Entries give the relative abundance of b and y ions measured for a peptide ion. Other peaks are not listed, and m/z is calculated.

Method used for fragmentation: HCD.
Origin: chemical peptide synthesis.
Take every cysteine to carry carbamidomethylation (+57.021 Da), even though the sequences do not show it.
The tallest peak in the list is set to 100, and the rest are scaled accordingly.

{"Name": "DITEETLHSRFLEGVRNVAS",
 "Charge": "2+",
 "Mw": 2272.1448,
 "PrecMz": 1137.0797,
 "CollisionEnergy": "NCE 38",
 "MZ": [177.087, 229.118, 330.166, 459.209, 546.299, 588.251, 591.791, 645.368, 665.325, 689.299, 702.389, 736.392, 786.389, 792.934, 802.383, 814.899, 831.432, 843.458, 907.979, 939.442, 942.484, 944.516, 972.500, 999.506, 1023.024, 1049.040, 1079.566, 1084.558, 1091.584, 1182.575, 1442.727, 1571.770, 1628.792],
 "i": [6, 52, 35, 22, 19, 18, 9, 10, 11, 22, 100, 27, 16, 15, 8, 19, 17, 54, 44, 19, 28, 27, 9, 20, 10, 21, 95, 26, 43, 11, 6, 15, 6],
 "label": ["y2", "b2", "b3", "b4", "y5", "b5", "b10(2+)", "y6", "b11(2+)", "b6", "y7", "y13(2+)", "b13(2+)", "y14(2+)", "b7", "b14(2+)", "y8", "y15(2+)", "y16(2+)", "b8", "b16(2+)", "y9", "y17(2+)", "b17(2+)", "y18(2+)", "b18(2+)", "y19(2+)", "b19(2+)", "y10", "b10", "b12", "b13", "b14"]}

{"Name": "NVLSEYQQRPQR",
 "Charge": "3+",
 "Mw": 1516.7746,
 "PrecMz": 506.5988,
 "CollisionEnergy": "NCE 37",
 "MZ": [175.119, 214.119, 327.203, 342.699, 400.230, 406.728, 488.260, 552.781, 596.297, 652.839, 684.390, 702.373, 706.341],
 "i": [16, 15, 2, 2, 16, 2, 23, 8, 58, 100, 1, 4, 3],
 "label": ["y1", "b2", "b3", "y5(2+)", "y3", "y6(2+)", "y7(2+)", "y8(2+)", "y9(2+)", "y10(2+)", "y5", "y11(2+)", "b6"]}

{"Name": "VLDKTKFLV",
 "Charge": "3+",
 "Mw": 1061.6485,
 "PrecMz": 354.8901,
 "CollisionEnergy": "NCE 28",
 "MZ": [118.086, 213.160, 231.170, 328.187, 368.242, 378.239, 416.750, 425.755, 456.282, 473.292, 482.297, 506.334, 557.329, 607.381, 685.424, 735.476, 832.493, 850.503],
 "i": [100, 22, 32, 3, 42, 9, 22, 70, 3, 29, 91, 25, 4, 55, 3, 46, 14, 41],
 "label": ["y1", "b2", "y2", "b3", "y6(2+)", "y3", "b7(2+)", "y7(2+)", "b4", "b8(2+)", "y8(2+)", "y4", "b5", "y5", "b6", "y6", "b7", "y7"]}

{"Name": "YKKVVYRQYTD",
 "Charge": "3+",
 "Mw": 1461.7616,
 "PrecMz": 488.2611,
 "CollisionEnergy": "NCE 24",
 "MZ": [134.045, 235.092, 292.166, 309.702, 533.314, 586.309, 614.846, 650.356, 665.369],
 "i": [58, 26, 11, 5, 16, 11, 79, 11, 100],
 "label": ["y1", "y2", "b2", "b5(2+)", "b8(2+)", "y9(2+)", "b9(2+)", "y10(2+)", "b10(2+)"]}

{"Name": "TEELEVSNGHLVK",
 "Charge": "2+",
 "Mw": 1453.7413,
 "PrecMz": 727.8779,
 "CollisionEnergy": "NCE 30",
 "MZ": [147.113, 231.098, 246.181, 359.265, 360.140, 473.224, 491.769, 496.324, 548.311, 553.346, 602.267, 612.833, 667.389, 677.354, 701.335, 754.421, 853.489, 982.532, 1095.616, 1209.575, 1224.658, 1308.643],
 "i": [20, 98, 11, 10, 92, 23, 5, 8, 5, 10, 18, 16, 18, 2, 5, 100, 84, 89, 46, 7, 43, 5],
 "label": ["y1", "b2", "y2", "y3", "b3", "b4", "y9(2+)", "y4", "y10(2+)", "y5", "b5", "y11(2+)", "y6", "y12(2+)", "b6", "y7", "y8", "y9", "y10", "b11", "y11", "b12"]}

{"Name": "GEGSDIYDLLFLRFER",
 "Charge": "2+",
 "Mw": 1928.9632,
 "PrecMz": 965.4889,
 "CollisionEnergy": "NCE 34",
 "MZ": [175.119, 187.071, 244.093, 304.162, 331.125, 446.152, 451.230, 547.329, 559.236, 604.843, 607.331, 686.375, 720.415, 742.917, 800.430, 837.326, 872.457, 980.568, 1093.652, 1208.679, 1371.742, 1479.748, 1755.859],
 "i": [39, 13, 4, 3, 3, 12, 7, 100, 5, 6, 4, 9, 4, 66, 4, 7, 26, 3, 13, 4, 6, 3, 7],
 "label": ["y1", "b2", "b3", "y2", "b4", "b5", "y3", "y8(2+)", "b6", "y9(2+)", "y4", "y10(2+)", "y5", "y11(2+)", "y12(2+)", "b8", "y14(2+)", "y7", "y8", "y9", "y10", "b13", "b15"]}

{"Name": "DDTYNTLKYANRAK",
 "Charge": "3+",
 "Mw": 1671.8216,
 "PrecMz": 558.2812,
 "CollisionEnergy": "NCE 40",
 "MZ": [147.113, 218.150, 231.061, 280.169, 332.109, 361.701, 374.251, 425.748, 482.290, 488.294, 532.814, 559.331, 589.836, 671.367, 721.891, 722.394, 850.489, 963.573, 1064.621, 1178.664],
 "i": [8, 3, 38, 2, 8, 5, 4, 12, 6, 16, 11, 40, 18, 13, 8, 100, 46, 16, 8, 6],
 "label": ["y1", "y2", "b2", "y5(2+)", "b3", "y6(2+)", "y3", "y7(2+)", "y8(2+)", "y4", "y9(2+)", "y5", "y10(2+)", "y11(2+)", "y12(2+)", "y6", "y7", "y8", "y9", "y10"]}

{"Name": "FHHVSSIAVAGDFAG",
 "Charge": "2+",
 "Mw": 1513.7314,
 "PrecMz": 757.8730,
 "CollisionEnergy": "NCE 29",
 "MZ": [147.076, 285.135, 294.145, 404.709, 422.194, 440.227, 466.193, 489.761, 521.262, 525.280, 537.230, 553.791, 608.294, 611.304, 636.299, 684.838, 695.326, 720.357, 808.410, 879.447, 978.516, 1049.553, 1106.574, 1221.601],
 "i": [12, 10, 20, 8, 26, 92, 6, 92, 23, 59, 17, 18, 13, 96, 16, 29, 11, 21, 28, 100, 74, 30, 11, 58],
 "label": ["y2", "b2", "y3", "b7(2+)", "b3", "b8(2+)", "y5", "b9(2+)", "b4", "b10(2+)", "y6", "b11(2+)", "b5", "b12(2+)", "y7", "b13(2+)", "b6", "b14(2+)", "b7", "b8", "b9", "b10", "b11", "b12"]}

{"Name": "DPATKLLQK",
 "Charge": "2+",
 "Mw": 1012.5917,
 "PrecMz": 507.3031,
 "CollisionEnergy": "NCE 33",
 "MZ": [147.113, 213.087, 257.137, 275.171, 284.124, 365.745, 385.172, 388.255, 401.263, 449.790, 501.340, 513.267, 626.351, 629.434, 730.482, 739.435, 801.519, 867.493, 898.572],
 "i": [37, 21, 1, 11, 15, 2, 7, 15, 7, 100, 13, 3, 6, 14, 37, 8, 31, 3, 2],
 "label": ["y1", "b2", "b5(2+)", "y2", "b3", "y6(2+)", "b4", "y3", "y7(2+)", "y8(2+)", "y4", "b5", "b6", "y5", "y6", "b7", "y7", "b8", "y8"]}

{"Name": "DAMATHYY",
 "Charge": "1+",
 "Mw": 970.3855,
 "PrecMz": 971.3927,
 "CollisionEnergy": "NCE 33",
 "MZ": [187.071, 318.112, 345.145, 389.149, 482.203, 490.197, 583.251, 627.255, 654.288, 785.329, 790.319, 856.366],
 "i": [6, 31, 21, 30, 100, 29, 32, 79, 16, 4, 53, 8],
 "label": ["b2", "b3", "y2", "b4", "y3", "b5", "y4", "b6", "y5", "y6", "b7", "y7"]}

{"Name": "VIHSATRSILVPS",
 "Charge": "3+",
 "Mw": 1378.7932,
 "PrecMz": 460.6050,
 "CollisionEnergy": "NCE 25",
 "MZ": [203.103, 213.160, 302.171, 350.219, 426.738, 437.251, 483.280, 539.822, 589.356, 965.553, 1078.637],
 "i": [98, 3, 1, 8, 8, 1, 57, 100, 39, 6, 11],
 "label": ["y2", "b2", "y3", "b3", "b8(2+)", "b4", "b9(2+)", "b10(2+)", "b11(2+)", "b9", "b10"]}